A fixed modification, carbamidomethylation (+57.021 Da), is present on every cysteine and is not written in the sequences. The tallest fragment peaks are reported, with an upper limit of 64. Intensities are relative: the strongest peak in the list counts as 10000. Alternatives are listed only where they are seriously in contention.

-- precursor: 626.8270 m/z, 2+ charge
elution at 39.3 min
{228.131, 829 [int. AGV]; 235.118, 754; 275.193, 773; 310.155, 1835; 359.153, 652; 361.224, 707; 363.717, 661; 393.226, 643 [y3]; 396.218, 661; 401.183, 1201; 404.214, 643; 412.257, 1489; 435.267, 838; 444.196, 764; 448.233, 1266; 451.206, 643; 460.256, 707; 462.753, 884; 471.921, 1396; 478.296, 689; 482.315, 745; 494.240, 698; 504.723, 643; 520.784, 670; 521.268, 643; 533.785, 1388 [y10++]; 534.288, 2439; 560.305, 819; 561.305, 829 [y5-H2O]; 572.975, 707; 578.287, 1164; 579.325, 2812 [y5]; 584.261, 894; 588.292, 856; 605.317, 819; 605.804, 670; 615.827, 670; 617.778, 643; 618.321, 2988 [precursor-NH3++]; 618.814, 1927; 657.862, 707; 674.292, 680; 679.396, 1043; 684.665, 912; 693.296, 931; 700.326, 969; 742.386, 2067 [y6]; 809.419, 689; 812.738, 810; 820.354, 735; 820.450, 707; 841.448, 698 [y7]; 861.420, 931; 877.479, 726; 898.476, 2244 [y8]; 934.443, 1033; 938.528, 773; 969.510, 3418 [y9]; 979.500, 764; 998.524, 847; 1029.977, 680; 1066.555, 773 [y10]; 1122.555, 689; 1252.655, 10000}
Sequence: WPAGVYVSAFR (99%)
Mods: none | Chemical formula: C61H85N15O14 | Calculated mass: 1251.6400 Da | Precursor mass error: -0.5 ppm | Intensity explained: 25% | Backbone bonds with an ion: 7 of 10 | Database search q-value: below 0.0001 | Protein: Cystine transport system permease protein (CCNA_01507, A0A0H3C842)

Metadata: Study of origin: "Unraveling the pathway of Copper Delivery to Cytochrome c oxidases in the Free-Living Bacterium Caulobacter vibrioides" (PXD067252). Sample from Caulobacter vibrioides NA1000. Sample conditions: strain: NA1000; material: whole cells. Enzyme: trypsin. Acquired on timsTOF Pro.